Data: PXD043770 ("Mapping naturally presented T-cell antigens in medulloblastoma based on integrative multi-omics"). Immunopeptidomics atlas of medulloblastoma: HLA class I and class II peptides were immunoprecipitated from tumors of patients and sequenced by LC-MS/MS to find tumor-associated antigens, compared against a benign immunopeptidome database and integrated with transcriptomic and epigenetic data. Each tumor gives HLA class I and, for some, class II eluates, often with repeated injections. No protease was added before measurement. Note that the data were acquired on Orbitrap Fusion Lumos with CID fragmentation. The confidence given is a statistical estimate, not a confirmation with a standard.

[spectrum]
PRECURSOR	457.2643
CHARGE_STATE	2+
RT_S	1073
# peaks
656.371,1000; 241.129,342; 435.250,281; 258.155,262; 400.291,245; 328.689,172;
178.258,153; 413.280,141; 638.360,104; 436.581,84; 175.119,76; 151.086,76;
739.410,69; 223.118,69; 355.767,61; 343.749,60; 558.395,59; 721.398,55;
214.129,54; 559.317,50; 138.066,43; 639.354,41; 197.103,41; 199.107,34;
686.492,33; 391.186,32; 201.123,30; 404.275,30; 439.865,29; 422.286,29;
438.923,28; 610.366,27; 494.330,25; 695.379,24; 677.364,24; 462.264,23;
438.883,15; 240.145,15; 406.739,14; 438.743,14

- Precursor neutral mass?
  Multiplying (m/z − 1.00728) by 2 gives a neutral mass of 912.514 Da.

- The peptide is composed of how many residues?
  A total of 8 residues.

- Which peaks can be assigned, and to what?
  y1+ +R 175.119, y4+ +SVT 462.264, y5+ +P 559.317, y6+ +P 656.371, y6++ 328.689, y7++ +R 406.739, b2+ +TR 258.155, b6+ 638.360, b7+ +T 739.410, b2-H2O+ 240.145, b2-NH3+ 241.129, b7-H2O+ 721.398, a6+ 610.366, VT internal 201.123

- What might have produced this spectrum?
  #1 TRPPSVTR (0.99)

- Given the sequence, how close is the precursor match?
  The calculated m/z equals 457.2643; accordingly, the error equals -0.1 ppm.